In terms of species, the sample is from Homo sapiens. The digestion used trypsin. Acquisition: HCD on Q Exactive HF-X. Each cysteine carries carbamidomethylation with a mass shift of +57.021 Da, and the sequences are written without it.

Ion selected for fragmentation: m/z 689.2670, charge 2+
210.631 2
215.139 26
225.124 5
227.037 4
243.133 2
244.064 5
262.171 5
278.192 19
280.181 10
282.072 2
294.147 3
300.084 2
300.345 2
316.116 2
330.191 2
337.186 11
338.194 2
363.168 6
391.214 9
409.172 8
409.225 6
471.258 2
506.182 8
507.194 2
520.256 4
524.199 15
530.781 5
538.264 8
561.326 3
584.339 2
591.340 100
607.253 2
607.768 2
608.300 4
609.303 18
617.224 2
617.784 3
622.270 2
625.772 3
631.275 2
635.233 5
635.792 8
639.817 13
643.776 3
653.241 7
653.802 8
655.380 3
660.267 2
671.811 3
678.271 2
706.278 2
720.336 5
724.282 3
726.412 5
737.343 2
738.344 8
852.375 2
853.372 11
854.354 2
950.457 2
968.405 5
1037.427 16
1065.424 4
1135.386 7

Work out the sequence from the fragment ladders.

The 2+ precursor at m/z 689.2670 corresponds to a neutral mass of 1376.519 Da.

From the C-terminus, the y series, with water plus one proton (19.018) as its origin:
y(n) 280.181: +261.163 = a stretch that the mass alone does not identify
y(n) 409.225: +129.044 = E
y(n) 538.264: +129.039 = E
y(n) 609.303: +71.039 = A
y(n) 738.344: +129.041 = E
y(n) 853.372: +115.028 = D
y(n) 968.405: +115.033 = D
y(n) 1135.386: +166.981 = S(+79.97)
From the last y ion up to MH+: 242.14 = perhaps E + L/I, or K + N (order unknown)

These steps get as far as <gap 242.14>S[+79.9663]DDEAEE<gap 261.163>, leaving the gaps open.

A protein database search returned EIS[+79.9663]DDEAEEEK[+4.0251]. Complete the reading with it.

EI accounts for the 242.14 gap (calc. 242.127).
EK[+4.0251] accounts for the 261.163 gap (calc. 261.163).
Total: 1376.517 Da calculated, 1376.519 Da from the precursor.

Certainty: confident
Peak labels:
ion	m/z
y2	280.181
y3	409.225
y4	538.264
y5	609.303
y6	738.344
y7	853.372
y8	968.405
y9	1135.386
b2	243.133
y2-H2O	262.171
y3-H2O	391.214
y4-H2O	520.256
y6-H2O	720.336
y9-H3PO4	1037.427
b2-H2O	225.124
a2	215.139
internal DEA	316.116